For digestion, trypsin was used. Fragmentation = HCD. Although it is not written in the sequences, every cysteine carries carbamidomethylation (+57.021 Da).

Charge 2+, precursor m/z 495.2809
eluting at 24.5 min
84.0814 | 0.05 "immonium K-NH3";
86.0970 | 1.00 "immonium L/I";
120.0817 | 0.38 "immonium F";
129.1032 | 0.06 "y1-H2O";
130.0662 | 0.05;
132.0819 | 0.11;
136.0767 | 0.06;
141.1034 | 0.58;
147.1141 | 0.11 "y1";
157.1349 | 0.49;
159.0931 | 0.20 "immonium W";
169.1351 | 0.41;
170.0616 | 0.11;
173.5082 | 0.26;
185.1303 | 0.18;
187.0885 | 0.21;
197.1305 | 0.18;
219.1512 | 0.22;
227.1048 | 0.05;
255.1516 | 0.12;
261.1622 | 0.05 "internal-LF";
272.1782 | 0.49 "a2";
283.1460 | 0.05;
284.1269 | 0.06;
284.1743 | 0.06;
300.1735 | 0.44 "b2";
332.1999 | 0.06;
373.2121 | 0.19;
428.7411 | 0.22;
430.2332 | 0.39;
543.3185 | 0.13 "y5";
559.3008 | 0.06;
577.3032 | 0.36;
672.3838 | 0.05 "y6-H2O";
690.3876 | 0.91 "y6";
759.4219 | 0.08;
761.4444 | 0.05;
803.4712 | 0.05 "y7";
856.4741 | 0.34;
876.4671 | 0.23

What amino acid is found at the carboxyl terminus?
K, that is, lysine.

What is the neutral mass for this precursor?
That works out to 988.547 Da: (m/z − 1.00728) × 2.

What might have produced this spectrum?
WLFPIGEK, 95%

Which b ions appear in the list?
b2.